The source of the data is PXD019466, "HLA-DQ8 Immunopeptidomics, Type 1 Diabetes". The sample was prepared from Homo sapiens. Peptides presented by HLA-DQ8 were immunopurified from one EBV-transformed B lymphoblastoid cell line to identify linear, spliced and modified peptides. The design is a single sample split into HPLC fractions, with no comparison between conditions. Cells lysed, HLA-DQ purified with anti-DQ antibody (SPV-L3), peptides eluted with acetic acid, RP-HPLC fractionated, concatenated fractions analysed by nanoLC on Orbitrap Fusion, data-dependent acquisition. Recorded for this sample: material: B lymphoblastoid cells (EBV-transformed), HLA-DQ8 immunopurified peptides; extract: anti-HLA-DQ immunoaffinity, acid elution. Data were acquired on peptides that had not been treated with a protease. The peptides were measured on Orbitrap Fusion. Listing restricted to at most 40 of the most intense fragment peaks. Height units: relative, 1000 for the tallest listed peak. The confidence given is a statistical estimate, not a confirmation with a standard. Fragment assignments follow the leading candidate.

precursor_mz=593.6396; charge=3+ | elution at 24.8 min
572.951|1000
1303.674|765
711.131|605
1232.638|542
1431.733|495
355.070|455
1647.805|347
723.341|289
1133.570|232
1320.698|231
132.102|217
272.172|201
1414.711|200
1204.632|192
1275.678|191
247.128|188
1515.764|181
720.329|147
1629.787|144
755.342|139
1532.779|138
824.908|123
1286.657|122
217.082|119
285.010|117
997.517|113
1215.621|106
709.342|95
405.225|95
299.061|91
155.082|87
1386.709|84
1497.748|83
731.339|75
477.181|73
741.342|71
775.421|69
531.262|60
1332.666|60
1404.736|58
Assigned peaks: 132.102 = y1, 247.128 = y2, 155.082 = b2, 405.225 = b4, 775.421 = b7, 1133.570 = b10, 1232.638 = b11, 1303.674 = b12, 1431.733 = b13, 1532.779 = b14, 1647.805 = b15, 1215.621 = b11-NH3, 1286.657 = b12-NH3, 1414.711 = b13-NH3, 1515.764 = b14-NH3, 1629.787 = b15-H2O, 1275.678 = a12, 217.082 = internal TD
Peptide: GPIHKNQKDDVAQTDL
Chance of being right: 0.99
Modified residues: none | Error: +0.6 ppm | Matched intensity: 49% | Backbone bonds with an ion: 9 of 15 | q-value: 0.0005 | Species: Homo sapiens | Measured neutral mass: 1777.897 Da